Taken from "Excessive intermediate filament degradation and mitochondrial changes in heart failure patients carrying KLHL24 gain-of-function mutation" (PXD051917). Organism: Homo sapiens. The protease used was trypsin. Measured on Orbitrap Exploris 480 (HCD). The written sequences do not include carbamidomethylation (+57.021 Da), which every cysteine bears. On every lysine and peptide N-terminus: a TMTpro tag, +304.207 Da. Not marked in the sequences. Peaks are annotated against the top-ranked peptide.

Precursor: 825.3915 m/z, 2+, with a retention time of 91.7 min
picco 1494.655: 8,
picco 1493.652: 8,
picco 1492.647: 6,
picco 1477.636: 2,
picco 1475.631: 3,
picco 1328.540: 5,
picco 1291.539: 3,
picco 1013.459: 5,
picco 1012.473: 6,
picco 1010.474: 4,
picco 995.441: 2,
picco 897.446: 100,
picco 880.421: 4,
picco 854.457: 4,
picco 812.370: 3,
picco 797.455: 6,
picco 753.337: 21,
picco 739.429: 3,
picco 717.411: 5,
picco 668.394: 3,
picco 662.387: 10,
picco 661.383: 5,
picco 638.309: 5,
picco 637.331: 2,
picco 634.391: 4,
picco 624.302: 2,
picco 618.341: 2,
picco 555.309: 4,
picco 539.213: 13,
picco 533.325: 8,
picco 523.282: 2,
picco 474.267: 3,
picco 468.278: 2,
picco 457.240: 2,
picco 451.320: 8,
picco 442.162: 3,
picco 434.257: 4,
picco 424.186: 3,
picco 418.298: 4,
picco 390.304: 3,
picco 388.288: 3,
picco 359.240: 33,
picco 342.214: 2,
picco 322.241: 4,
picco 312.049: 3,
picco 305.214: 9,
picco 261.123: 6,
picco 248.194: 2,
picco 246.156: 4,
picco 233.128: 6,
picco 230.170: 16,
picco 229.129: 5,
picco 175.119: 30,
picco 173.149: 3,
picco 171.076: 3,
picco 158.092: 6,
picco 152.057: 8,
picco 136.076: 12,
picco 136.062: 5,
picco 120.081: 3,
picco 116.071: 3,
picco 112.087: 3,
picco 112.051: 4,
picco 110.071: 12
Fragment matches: 175.119: y1+, 246.156: y2+, 359.240: y3+, 474.267: y4+, 637.331: y5+, 897.446: y7+, 1012.473: y8+, 523.282: b1+, 638.309: b2+, 753.337: b3+, 1013.459: b5+, 1291.539: b7+, 158.092: y1-NH3+, 229.129: y2-NH3+, 342.214: y3-NH3+, 457.240: y4-NH3+, 880.421: y7-NH3+, 995.441: b5-H2O+, 233.128: internal PY-CO, 261.123: internal PY, 424.186: internal PYY, 442.162: internal YYD, 539.213: internal DPYY, 112.087: immonium R-NH3, 136.076: immonium Y, 305.214: tag ion
Top hit: W[Dioxidation]DDPYYDIAR (90%)
Formula: C69[13C]7H105N15[15N]2O24
Precursor mass error: -0.6 ppm
Share of listed intensity explained: 61%
Bond coverage: 8 of 9
Order not shown by the fragments: P4-Y5